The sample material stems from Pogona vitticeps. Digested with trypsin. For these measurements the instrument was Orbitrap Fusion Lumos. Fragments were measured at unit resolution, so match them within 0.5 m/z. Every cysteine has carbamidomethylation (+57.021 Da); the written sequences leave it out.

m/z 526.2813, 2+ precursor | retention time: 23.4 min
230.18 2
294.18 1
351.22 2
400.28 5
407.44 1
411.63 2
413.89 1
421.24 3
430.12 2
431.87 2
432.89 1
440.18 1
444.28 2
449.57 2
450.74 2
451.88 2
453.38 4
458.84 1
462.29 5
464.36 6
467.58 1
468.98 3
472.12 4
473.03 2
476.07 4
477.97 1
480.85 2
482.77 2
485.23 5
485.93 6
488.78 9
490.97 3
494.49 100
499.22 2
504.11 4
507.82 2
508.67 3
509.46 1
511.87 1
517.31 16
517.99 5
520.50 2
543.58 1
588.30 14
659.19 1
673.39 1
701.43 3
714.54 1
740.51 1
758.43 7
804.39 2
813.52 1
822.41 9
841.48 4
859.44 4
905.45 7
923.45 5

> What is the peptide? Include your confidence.
TKSRDIGM[+15.9949]K
Est. probability: 99%

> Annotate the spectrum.
517.31 [precursor-H2O++], 588.30 [b5], 822.41 [y7], 758.43 [b7], 905.45 [b8], 464.36 [y4], 701.43 [b6], 804.39 [y7-H2O]